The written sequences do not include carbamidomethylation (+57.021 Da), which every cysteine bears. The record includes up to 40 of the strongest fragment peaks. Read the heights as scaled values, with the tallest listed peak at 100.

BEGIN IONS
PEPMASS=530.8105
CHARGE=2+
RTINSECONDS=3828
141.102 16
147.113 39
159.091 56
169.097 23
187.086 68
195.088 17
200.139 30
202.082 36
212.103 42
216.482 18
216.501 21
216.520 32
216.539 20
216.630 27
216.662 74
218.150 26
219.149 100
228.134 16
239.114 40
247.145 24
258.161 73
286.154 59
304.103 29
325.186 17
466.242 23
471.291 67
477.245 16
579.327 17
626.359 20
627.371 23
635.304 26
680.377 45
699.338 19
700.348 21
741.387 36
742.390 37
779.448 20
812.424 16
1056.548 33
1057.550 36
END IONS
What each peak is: 680.377: y(6) | 779.448: y(7) | 169.097: b(2) | 258.161: y(2)-H2O | 141.102: a(2)
Proposed sequence: APLVGFSLTR
Match confidence: 90%
Other contenders: -
PTMs: none
Formula: C49H81N13O13
Bond coverage: 3 of 9
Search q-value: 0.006
Source protein: Protein GPR108 (GPR108, Q148L1)
Location: 78-87
Species: Bos taurus
Precursor neutral mass: 1059.606 Da
Stretches of unproven order: A1-P2, G5-R10

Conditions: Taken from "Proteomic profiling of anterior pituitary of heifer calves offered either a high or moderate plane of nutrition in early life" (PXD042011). Sample origin: Bos taurus. Sample details: material: anterior pituitary; time: 21 weeks of age. Digest: trypsin. These are HCD spectra acquired on Q Exactive HF.